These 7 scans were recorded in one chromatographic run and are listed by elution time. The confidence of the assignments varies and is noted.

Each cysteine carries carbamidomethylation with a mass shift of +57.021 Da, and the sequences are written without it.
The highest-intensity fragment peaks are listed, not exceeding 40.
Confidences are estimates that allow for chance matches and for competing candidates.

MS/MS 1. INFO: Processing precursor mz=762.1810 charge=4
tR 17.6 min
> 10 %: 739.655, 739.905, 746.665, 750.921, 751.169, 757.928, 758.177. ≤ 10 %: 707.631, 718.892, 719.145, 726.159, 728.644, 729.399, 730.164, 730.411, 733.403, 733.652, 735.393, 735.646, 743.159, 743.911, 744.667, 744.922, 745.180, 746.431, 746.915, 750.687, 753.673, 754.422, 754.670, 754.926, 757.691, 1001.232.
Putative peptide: unassigned

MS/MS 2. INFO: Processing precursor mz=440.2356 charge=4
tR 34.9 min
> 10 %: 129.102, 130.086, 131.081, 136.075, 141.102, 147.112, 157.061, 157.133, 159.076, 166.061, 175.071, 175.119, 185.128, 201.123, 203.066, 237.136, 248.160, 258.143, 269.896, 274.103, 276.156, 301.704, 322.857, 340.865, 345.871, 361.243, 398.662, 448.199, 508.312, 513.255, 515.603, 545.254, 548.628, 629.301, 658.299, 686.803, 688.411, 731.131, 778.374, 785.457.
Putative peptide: VHEKDNGDIK[GG]FLTK
Est. probability: 95%
Alternatives: nothing close
Chemical formula: C77H124N22O25; Calculated monoisotopic mass: 1756.9108 Da
Interpreted peaks:
y(1)-H2O: 129.102
y(1)-NH3: 130.086
y(1): 147.112
b(2): 237.136
y(2): 248.160
y(3): 361.243
b(8)^2: 448.199
y(4): 508.312

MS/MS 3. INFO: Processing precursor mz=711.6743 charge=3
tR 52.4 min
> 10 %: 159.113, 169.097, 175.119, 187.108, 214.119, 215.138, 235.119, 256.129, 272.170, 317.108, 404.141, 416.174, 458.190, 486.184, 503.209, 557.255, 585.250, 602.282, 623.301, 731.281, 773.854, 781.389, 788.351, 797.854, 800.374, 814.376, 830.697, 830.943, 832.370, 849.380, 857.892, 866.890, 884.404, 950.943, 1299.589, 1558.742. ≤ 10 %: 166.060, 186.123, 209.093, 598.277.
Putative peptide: VSSDNVADLHDK[GG]YSSVSVP
Est. probability: 90%
Alternatives: nothing close
Chemical formula: C90H141N25O35; Calculated monoisotopic mass: 2132.0022 Da
Interpreted peaks:
a(2): 159.113
b(2)-H2O: 169.097
int(NV-CO): 186.123
b(2): 187.108
int(NV): 214.119
y(2): 215.138
b(3)-H2O: 256.129
int(SDN): 317.108
int(SSDN): 404.141
int(SDNV): 416.174
b(5)-NH3: 486.184
b(5): 503.209
b(6)-NH3: 585.250
b(6): 602.282
b(8): 788.351
b(14)-H2O^2: 814.376
b(15)-H2O^2: 857.892
b(15)^2: 866.890
b(9)-NH3: 884.404
b(17)-H2O^2: 950.943
b(13): 1558.742

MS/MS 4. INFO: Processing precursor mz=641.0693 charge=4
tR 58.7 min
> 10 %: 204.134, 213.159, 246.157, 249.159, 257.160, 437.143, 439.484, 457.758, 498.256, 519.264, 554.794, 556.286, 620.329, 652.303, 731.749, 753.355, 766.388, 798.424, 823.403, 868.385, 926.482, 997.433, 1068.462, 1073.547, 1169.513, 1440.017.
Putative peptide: GNLPGVQHK[GG]SFLTAEDCFELGK
Est. probability: 90%
Alternatives: nothing close
Chemical formula: C112H173N31O36S; Calculated monoisotopic mass: 2560.2380 Da
Interpreted peaks:
y(2): 204.134
a(3): 257.160
int(PGVQH): 519.264
y(6): 753.355
y(7): 868.385
y(8): 997.433
y(9): 1068.462
y(10): 1169.513

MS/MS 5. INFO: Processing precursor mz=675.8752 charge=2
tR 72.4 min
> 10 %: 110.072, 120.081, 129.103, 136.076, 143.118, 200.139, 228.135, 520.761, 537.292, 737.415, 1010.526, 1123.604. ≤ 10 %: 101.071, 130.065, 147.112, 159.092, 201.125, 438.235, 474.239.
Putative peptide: NILSWTVVYQK
Est. probability: 95%
Alternatives: nothing close
Chemical formula: C64H99N15O17; Calculated monoisotopic mass: 1349.7343 Da
Interpreted peaks:
imm(Q): 101.071
y(1)-H2O: 129.103
imm(Y): 136.076
y(1): 147.112
imm(W): 159.092
a(2): 200.139
int(LS): 201.125
b(2): 228.135
y(3): 438.235
y(6): 737.415
y(8): 1010.526
y(9): 1123.604

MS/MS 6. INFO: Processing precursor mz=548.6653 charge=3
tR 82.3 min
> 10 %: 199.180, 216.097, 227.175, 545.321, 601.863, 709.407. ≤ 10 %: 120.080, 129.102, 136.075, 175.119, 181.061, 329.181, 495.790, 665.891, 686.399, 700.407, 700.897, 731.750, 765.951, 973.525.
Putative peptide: no peptide assigned

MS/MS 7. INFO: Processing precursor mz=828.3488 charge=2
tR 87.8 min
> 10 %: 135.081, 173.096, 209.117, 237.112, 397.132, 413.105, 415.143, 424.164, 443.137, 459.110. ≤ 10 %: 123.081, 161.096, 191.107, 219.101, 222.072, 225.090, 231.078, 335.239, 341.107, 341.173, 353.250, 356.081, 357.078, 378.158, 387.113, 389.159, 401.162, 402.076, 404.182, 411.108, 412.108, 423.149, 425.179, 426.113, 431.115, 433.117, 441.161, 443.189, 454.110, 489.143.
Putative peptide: not identified

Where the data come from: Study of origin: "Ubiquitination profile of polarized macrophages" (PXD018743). Sample origin: Mus musculus. Urea lysis, DTT reduction, iodoacetamide alkylation, trypsin digestion, C18 desalting, K-ε-GG antibody enrichment (PTMScan); nanoLC on 30 cm C18 column, Q Exactive Plus data-dependent top 10, positive mode. Sample details: material: macrophages; treatment: vehicle (PBS); extract: K-ε-GG ubiquitin remnant peptide enrichment. Digestion of the proteins employed trypsin. Spectra were acquired by HCD fragmentation.